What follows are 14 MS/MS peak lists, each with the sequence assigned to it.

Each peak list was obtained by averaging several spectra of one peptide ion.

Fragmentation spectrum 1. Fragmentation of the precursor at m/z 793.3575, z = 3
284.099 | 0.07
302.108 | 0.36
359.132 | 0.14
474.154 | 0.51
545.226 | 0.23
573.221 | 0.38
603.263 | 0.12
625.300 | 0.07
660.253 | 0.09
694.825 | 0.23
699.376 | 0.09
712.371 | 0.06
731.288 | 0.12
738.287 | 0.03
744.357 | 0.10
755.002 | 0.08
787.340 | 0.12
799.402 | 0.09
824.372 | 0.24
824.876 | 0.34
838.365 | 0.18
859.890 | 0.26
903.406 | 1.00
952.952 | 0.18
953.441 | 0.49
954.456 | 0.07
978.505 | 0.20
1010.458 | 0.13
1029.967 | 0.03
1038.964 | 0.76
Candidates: {"DWGDVSAC[Carbamidomethyl]VLASAAHPEGDAHGR": 0.90}
Calculated mass: 2377.0506 Da | Cleavages seen: 10 of 22
Fragment matches: y8 (838.365) | y14++ (694.825) | y15++ (744.357) | y16++ (824.372) | y17++ (859.890) | y18++ (903.406) | y20++ (1010.458) | y21++ (1038.964) | y22+++ (755.002) | b2 (302.108) | b3 (359.132) | b4 (474.154) | b5 (573.221) | b6 (660.253) | b7 (731.288) | y21-H2O++ (1029.967) | b2-H2O (284.099) | a5 (545.226) | precursor-H2O+++ (787.340) | y16++ 13C (824.876)

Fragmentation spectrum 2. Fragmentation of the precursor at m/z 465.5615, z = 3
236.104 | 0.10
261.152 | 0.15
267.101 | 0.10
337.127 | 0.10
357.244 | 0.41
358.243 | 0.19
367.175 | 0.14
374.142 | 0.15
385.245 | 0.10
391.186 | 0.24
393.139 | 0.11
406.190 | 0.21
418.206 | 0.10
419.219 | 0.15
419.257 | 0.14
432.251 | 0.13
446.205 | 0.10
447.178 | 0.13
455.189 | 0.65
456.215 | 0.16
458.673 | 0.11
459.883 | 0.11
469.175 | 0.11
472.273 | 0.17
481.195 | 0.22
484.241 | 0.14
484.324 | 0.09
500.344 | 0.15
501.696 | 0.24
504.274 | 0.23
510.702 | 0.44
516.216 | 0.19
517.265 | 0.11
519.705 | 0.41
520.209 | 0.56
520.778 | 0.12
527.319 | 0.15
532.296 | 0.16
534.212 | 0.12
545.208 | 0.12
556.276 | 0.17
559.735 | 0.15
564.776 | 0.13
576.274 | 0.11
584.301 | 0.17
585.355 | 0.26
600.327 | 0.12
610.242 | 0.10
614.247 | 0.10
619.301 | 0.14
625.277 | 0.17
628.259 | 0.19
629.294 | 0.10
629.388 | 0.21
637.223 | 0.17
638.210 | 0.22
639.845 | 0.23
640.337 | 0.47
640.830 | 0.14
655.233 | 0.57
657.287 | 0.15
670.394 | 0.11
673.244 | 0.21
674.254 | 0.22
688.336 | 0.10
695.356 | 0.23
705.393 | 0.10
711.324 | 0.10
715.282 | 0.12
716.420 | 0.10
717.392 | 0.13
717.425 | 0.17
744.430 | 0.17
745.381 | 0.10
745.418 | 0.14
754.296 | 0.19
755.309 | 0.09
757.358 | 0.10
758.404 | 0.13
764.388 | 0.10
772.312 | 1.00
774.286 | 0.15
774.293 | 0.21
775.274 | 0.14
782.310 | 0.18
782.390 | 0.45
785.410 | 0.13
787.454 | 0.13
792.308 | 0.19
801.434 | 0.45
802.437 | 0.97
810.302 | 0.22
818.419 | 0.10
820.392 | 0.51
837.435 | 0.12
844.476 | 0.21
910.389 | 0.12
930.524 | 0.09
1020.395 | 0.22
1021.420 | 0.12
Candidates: {"EHGSFDHLDPIK": 0.99}
Calculated mass: 1393.6626 Da | Cleavages seen: 6 of 11
Fragment matches: y3 (357.244) | y4 (472.273) | y5 (585.355) | y7 (837.435) | y7++ (419.219) | y10++ (564.776) | b2 (267.101) | b6 (673.244) | b6++ (337.127) | b7 (810.302) | b9++ (519.705) | y6-NH3 (705.393) | y7-NH3 (820.392) | y8-NH3++ (484.241) | b4-H2O (393.139) | b6-H2O (655.233) | b9-H2O (1020.395) | b9-H2O++ (510.702) | a7 (782.310) | precursor-NH3+++ (459.883) | internal DHLD (481.195) | y3 13C (358.243)

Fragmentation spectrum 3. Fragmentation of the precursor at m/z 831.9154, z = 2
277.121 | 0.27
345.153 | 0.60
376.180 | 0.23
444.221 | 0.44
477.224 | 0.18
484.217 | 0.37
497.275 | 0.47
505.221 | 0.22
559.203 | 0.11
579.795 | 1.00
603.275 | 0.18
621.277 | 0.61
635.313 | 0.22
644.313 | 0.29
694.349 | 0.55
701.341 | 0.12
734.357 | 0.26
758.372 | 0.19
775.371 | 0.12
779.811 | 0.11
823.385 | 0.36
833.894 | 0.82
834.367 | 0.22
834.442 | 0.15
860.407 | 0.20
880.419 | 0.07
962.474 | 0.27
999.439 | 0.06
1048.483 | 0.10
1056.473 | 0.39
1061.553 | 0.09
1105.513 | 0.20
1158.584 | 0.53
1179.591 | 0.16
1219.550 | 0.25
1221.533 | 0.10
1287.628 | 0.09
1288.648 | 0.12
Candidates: {"FEVEPVEVIHHDGR": 0.99}
Calculated mass: 1661.8162 Da | Cleavages seen: 7 of 13
Fragment matches: y4 (484.217) | y5 (621.277) | y6 (734.357) | y8 (962.474) | y10 (1158.584) | y10++ (579.795) | y11 (1287.628) | y11++ (644.313) | y13++ (758.372) | b3 (376.180) | b4 (505.221) | b6 (701.341) | b10 (1179.591) | y5-H2O (603.275) | y11-H2O++ (635.313) | a4 (477.224) | precursor-NH3++ (823.385) | y11 13C (1288.648)

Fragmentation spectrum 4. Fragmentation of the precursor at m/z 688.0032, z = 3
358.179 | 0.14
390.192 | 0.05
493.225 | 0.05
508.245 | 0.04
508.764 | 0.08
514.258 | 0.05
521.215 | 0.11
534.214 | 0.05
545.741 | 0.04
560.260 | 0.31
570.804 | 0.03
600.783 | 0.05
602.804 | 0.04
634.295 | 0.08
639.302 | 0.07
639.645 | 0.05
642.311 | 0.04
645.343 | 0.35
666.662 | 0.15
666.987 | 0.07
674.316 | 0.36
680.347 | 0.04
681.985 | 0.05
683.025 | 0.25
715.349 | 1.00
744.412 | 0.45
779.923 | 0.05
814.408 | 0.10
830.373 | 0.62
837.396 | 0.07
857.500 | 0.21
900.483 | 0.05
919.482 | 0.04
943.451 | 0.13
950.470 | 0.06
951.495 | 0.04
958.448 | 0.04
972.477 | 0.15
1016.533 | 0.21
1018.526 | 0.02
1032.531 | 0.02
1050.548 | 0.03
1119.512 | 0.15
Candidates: {"FPGLHVYTGM[Oxidation]IDPEVNEK": 0.90}
Calculated mass: 2060.9877 Da | Cleavages seen: 7 of 17
Fragment matches: y3 (390.192) | y6 (715.349) | y6++ (358.179) | y7 (830.373) | y8 (943.451) | y9++ (545.741) | b7 (814.408) | b9 (972.477) | b10 (1119.512) | b10++ (560.260) | b12++ (674.316) | b17++ (958.448) | precursor-CH4SO+++ (666.662) | precursor-H2O+++ (681.985) | precursor-CH4SO+++ 13C (666.987)

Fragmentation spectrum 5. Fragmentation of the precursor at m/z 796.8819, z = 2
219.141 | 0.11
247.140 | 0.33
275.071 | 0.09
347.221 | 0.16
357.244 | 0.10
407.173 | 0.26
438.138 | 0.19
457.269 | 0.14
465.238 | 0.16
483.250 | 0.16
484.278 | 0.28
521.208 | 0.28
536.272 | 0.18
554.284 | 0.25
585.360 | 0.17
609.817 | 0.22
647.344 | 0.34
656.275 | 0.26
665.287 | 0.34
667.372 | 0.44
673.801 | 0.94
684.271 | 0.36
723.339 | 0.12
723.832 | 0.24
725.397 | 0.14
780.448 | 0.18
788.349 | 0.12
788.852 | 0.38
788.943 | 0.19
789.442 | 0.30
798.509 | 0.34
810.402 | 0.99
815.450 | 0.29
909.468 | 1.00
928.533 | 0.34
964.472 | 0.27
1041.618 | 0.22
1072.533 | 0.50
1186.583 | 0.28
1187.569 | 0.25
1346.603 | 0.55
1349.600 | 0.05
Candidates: {"FVC[Carbamidomethyl]NYVYYHSLK": 0.99}
Calculated mass: 1591.7493 Da | Cleavages seen: 10 of 11
Fragment matches: y3 (347.221) | y4 (484.278) | y5 (647.344) | y6 (810.402) | y7 (909.468) | y8 (1072.533) | y9 (1186.583) | y10 (1346.603) | y10++ (673.801) | y11++ (723.339) | b2 (247.140) | b3 (407.173) | b4 (521.208) | b5 (684.271) | b11++ (723.832) | y10-NH3++ (665.287) | a2 (219.141) | a5 (656.275) | precursor-NH3++ (788.349) | internal C[Carbamidomethyl]NY (438.138) | y9 13C (1187.569)

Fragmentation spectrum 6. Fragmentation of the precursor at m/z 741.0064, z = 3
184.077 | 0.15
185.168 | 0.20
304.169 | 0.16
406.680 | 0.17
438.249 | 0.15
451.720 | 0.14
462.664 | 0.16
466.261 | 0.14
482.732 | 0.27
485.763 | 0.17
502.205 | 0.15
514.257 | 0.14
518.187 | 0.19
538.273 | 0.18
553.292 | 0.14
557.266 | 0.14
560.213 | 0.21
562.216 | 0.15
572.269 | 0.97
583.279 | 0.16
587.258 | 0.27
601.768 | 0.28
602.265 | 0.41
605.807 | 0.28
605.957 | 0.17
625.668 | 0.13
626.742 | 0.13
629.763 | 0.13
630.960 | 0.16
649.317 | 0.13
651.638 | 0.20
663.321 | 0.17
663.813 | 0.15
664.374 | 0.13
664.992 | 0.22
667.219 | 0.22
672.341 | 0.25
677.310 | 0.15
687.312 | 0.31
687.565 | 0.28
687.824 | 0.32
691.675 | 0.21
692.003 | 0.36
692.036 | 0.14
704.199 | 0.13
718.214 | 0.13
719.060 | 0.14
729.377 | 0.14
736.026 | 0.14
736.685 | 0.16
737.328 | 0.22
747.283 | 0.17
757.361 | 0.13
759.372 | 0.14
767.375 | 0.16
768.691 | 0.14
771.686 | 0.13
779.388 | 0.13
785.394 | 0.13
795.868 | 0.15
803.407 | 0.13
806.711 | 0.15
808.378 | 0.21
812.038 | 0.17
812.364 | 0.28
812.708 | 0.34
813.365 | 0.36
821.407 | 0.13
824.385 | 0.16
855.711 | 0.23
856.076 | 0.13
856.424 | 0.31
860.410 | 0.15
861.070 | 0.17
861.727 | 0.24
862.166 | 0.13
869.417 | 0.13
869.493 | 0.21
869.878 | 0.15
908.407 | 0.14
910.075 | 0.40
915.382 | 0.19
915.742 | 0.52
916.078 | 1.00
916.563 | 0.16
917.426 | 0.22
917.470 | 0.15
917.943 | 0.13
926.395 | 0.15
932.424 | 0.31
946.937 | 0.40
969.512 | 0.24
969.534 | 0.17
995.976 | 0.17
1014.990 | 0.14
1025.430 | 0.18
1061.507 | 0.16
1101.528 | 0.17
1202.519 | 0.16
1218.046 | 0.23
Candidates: {"EILQSADVIC[Carbamidomethyl]C[Carbamidomethyl]TC[Carbamidomethyl]VGAGDPR": 0.90}
Calculated mass: 2219.9973 Da | Cleavages seen: 5 of 19
Fragment matches: y6 (572.269) | y9 (932.424) | y11++ (626.742) | b7 (757.361) | b8 (856.424) | b9 (969.534) | y8-H2O (813.365) | y9-NH3 (915.382) | b4-H2O (466.261) | b5-H2O (553.292) | a7 (729.377)

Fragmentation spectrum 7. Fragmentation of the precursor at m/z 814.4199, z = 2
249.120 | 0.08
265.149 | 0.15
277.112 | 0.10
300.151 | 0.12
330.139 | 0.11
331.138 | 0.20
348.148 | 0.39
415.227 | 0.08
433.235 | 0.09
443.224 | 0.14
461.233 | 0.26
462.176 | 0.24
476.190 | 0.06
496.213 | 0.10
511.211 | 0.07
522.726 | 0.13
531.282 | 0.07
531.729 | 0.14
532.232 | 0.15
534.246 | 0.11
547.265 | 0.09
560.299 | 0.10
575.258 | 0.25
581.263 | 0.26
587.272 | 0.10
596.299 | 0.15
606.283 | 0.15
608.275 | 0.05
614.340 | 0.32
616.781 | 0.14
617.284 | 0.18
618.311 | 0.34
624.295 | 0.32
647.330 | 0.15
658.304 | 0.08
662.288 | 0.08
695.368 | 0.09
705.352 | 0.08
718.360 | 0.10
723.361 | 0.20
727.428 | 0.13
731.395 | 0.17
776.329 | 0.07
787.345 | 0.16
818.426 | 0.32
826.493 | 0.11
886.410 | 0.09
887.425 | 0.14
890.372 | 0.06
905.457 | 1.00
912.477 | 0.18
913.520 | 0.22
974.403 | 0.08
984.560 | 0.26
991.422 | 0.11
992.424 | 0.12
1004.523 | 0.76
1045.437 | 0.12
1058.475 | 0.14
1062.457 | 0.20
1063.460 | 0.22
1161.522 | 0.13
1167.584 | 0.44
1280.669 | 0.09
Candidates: {"EFALYVSSISNELR": 0.99}
Calculated mass: 1626.8253 Da | Cleavages seen: 9 of 13
Fragment matches: y4 (531.282) | y5 (618.311) | y6 (731.395) | y7 (818.426) | y8 (905.457) | y9 (1004.523) | y10 (1167.584) | y11 (1280.669) | b2 (277.112) | b3 (348.148) | b4 (461.233) | b5 (624.295) | b6 (723.361) | b3-H2O (330.139) | b4-H2O (443.224) | b5-H2O (606.283) | b6-H2O (705.352) | a2 (249.120) | a4 (433.235) | a5 (596.299) | a6 (695.368)

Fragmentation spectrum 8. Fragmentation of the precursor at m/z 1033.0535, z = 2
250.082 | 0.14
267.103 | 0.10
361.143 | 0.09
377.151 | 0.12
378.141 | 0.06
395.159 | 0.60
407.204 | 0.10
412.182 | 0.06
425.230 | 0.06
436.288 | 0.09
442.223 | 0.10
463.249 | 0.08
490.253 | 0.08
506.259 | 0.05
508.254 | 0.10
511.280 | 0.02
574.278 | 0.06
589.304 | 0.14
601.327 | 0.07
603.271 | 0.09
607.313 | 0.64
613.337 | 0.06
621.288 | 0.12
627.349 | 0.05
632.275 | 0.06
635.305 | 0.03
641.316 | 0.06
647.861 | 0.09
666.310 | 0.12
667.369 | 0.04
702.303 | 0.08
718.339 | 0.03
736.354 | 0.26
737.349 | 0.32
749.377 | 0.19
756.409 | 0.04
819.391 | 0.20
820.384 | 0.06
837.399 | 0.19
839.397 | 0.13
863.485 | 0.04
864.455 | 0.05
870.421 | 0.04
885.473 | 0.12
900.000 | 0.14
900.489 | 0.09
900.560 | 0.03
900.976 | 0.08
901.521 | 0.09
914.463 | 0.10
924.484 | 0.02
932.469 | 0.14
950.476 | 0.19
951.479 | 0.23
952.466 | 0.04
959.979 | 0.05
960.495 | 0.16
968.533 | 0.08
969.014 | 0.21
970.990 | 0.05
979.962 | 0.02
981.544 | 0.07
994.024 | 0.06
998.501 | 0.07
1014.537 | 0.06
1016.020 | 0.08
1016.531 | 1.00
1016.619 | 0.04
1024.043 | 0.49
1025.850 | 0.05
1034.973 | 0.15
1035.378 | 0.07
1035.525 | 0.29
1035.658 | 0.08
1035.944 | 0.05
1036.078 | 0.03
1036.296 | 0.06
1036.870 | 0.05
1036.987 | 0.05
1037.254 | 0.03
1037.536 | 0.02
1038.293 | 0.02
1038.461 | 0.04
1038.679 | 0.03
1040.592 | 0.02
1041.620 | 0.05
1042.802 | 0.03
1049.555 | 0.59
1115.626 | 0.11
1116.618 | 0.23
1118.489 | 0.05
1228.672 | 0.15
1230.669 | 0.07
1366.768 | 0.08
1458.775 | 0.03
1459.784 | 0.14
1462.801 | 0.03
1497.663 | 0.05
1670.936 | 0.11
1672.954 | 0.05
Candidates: {"EHQIVETLVPGLKDEVMK": 0.99}
Calculated mass: 2064.0925 Da | Cleavages seen: 13 of 17
Fragment matches: y4 (506.259) | y5 (621.288) | y6 (749.377) | y9 (1016.531) | y10 (1115.626) | y11 (1228.672) | y13 (1458.775) | y15 (1670.936) | y16++ (900.000) | y17++ (968.533) | b2 (267.103) | b3 (395.159) | b4 (508.254) | b5 (607.313) | b6 (736.354) | b7 (837.399) | b8 (950.476) | b9 (1049.555) | b17++ (959.979) | y5-H2O (603.271) | y9-H2O (998.501) | b3-H2O (377.151) | b3-NH3 (378.141) | b4-H2O (490.253) | b5-H2O (589.304) | b6-H2O (718.339) | b7-H2O (819.391) | b7-NH3 (820.384) | b8-H2O (932.469) | b16-H2O++ (885.473) | b17-NH3++ (951.479) | precursor-H2O++ (1024.043) | internal PGLKD (511.280) | y16++ 13C (900.489) | y16++ 13C2 (900.976)

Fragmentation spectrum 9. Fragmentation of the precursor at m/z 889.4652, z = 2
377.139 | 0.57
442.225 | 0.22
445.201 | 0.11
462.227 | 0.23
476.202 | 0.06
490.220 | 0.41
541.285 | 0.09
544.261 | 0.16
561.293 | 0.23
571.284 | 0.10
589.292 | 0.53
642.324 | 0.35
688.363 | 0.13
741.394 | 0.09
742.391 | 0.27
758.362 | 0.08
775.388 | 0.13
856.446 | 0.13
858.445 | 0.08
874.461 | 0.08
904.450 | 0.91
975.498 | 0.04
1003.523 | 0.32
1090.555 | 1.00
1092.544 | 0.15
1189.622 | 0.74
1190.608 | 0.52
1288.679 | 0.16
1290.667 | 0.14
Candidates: {"FNDLVVSVYVTAGHTR": 0.99}
Calculated mass: 1776.9159 Da | Cleavages seen: 9 of 15
Fragment matches: y5 (541.285) | y6 (642.324) | y7 (741.394) | y8 (904.450) | y9 (1003.523) | y10 (1090.555) | y11 (1189.622) | y12 (1288.679) | b3 (377.139) | b4 (490.220) | b5 (589.292) | b6 (688.363) | b7 (775.388) | b8 (874.461) | b5-H2O (571.284) | b7-NH3 (758.362) | b8-H2O (856.446) | b12-H2O (1290.667) | a4 (462.227) | a5 (561.293) | internal NDLV (442.225) | y11 13C (1190.608)

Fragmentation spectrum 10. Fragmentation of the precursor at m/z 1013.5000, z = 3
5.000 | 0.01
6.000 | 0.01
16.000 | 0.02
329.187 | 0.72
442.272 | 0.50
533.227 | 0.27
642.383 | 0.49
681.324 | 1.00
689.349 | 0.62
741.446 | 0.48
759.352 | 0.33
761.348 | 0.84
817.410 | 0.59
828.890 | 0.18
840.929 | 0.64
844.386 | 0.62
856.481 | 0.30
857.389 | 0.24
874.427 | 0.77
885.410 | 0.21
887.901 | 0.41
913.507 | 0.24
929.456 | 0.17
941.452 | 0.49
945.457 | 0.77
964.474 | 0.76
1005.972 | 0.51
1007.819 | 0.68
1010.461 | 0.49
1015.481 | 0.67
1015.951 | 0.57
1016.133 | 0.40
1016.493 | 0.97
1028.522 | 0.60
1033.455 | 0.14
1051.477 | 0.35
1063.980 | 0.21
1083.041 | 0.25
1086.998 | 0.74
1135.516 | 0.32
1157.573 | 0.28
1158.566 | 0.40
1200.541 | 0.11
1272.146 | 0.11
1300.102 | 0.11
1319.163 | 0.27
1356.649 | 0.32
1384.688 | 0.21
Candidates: {"EGTNPFLDIHYAGPAANLEN[Deamidated]GDVSLLPGR": 0.90}
Calculated mass: 3037.4781 Da | Cleavages seen: 13 of 28
Fragment matches: y3 (329.187) | y4 (442.272) | y6 (642.383) | y7 (741.446) | y8 (856.481) | y9 (913.507) | y10 (1028.522) | y11 (1157.573) | y13 (1384.688) | y17++ (840.929) | y21++ (1083.041) | y25++ (1319.163) | b7 (759.352) | b18++ (941.452) | b19++ (1005.972) | precursor-NH3+++ (1007.819)

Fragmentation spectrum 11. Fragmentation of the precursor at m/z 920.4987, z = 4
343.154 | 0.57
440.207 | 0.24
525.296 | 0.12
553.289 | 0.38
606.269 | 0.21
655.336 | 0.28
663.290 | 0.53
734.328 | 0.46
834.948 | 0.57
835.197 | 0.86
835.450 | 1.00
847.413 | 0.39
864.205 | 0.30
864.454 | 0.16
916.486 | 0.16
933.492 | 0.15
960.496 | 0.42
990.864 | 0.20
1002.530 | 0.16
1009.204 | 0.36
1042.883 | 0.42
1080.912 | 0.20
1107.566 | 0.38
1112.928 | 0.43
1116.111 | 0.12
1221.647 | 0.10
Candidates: {"GGLDPITGGLWLSDIAHHHLAIAILFLIAGHMYR": 0.90}
Calculated mass: 3677.9657 Da | Cleavages seen: 11 of 33 | Species: Zea mays
Fragment matches: y4 (606.269) | y5 (663.290) | y6 (734.328) | y7 (847.413) | y8 (960.496) | y9 (1107.566) | y24+++ (933.492) | y27+++ (1009.204) | y28+++ (1042.883) | y30+++ (1112.928) | b4 (343.154) | b5 (440.207) | b6 (553.289) | a6 (525.296)

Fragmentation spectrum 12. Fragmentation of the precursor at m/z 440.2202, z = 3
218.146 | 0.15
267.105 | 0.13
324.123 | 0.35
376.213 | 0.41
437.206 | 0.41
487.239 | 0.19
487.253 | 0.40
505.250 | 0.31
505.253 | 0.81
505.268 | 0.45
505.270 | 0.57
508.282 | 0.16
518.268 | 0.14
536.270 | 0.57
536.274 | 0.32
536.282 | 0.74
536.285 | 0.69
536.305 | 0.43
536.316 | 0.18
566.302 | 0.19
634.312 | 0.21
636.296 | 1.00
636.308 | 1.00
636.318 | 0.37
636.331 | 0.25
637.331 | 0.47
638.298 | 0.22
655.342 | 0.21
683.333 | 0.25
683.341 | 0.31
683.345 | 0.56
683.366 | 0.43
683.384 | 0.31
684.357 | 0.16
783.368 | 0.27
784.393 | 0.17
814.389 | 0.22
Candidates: {"EHGLVFMEASAK": 0.99}
Calculated mass: 1317.6387 Da | Cleavages seen: 8 of 11
Fragment matches: y2 (218.146) | y4 (376.213) | y5 (505.268) | y6 (636.308) | y7 (783.368) | b2 (267.105) | b3 (324.123) | b4 (437.206) | b5 (536.282) | b6 (683.345) | b7 (814.389) | y5-H2O (487.253) | b5-H2O (518.268) | a5 (508.282) | a6 (655.342) | b6 13C (684.357)

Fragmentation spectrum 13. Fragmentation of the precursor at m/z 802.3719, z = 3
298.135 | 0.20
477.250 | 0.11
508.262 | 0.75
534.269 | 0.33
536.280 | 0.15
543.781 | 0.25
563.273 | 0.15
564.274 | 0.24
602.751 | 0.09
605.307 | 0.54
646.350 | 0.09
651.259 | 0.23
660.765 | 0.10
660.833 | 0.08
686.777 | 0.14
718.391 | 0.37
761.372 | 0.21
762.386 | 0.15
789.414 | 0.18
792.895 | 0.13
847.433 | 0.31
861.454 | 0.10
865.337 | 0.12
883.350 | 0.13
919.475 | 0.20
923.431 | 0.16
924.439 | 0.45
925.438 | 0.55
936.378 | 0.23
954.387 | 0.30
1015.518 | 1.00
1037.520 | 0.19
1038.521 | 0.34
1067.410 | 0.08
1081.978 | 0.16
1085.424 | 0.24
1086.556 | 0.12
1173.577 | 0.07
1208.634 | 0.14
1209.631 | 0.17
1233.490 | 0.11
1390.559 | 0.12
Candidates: {"EIADADHMAMFSAPAELAGHLAH": 0.99}
Calculated mass: 2404.0940 Da | Cleavages seen: 12 of 22
Fragment matches: y4 (477.250) | y5 (534.269) | y6 (605.307) | y7 (718.391) | y8 (847.433) | y10 (1015.518) | y10++ (508.262) | y11 (1086.556) | y11++ (543.781) | y12 (1173.577) | y13++ (660.833) | y21++ (1081.978) | b8 (883.350) | b9 (954.387) | b10 (1085.424) | b13 (1390.559) | b8-H2O (865.337) | b9-H2O (936.378) | b10-H2O (1067.410) | b12-H2O++ (651.259) | b13-H2O++ (686.777) | internal PAE (298.135)

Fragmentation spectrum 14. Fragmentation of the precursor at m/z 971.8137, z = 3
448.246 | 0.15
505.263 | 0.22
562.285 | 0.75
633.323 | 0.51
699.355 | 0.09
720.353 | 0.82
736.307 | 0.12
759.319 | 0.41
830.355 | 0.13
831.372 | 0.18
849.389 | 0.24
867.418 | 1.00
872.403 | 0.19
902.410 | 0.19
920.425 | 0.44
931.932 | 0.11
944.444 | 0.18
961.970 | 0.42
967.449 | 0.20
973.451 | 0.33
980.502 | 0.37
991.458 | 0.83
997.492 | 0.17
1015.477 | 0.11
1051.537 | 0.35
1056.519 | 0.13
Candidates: {"EYTVQDLAAPGAFDGVDIALFSAGGSVSR": 0.90}
Calculated mass: 2912.4192 Da | Cleavages seen: 12 of 28
Fragment matches: y4 (448.246) | y5 (505.263) | y6 (562.285) | y7 (633.323) | y8 (720.353) | y9 (867.418) | y10 (980.502) | y11 (1051.537) | y20++ (961.970) | y21++ (997.492) | b6 (736.307) | b7 (849.389) | b8 (920.425) | b9 (991.458) | b7-H2O (831.372) | b8-H2O (902.410) | b9-H2O (973.451)

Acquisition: The origin of the sample is Zea mays. The data were collected using CID fragmentation.